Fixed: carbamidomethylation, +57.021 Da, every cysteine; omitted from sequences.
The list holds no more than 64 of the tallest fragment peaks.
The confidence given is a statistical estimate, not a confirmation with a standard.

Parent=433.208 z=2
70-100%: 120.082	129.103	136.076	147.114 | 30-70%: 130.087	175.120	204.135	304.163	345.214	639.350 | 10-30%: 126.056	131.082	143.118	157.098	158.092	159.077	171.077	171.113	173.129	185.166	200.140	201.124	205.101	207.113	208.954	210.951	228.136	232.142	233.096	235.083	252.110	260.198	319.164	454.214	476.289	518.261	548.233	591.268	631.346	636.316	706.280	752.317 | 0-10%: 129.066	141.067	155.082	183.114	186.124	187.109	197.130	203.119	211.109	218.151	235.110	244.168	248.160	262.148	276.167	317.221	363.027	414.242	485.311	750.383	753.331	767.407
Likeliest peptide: LGFGDNDK
Est. probability: 85%
Competing matches: other, 15%
Formula: C37H56N10O14; Explained intensity: 30%; Bonds covered: 4 of 7; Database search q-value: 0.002; Precursor neutral mass: 864.401 Da
Labelled peaks: 147.114 y1; 548.233 y5; 752.317 y7; 171.113 b2; 129.103 y1-H2O; 130.087 y1-NH3; 143.118 a2; 120.082 immonium F

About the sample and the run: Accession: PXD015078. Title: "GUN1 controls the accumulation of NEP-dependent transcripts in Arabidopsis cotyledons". Sample species: Arabidopsis thaliana. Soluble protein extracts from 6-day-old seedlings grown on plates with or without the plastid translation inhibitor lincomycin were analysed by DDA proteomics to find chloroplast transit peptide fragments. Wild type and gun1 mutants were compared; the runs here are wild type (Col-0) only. The sample: strain: Col-0; genotype: wild type; material: seedlings (cotyledons); treatment: none (no lincomycin); time: 6 days after sowing; extract: soluble protein fraction. The peptides result from digestion with trypsin. The peptides were measured on Q Exactive.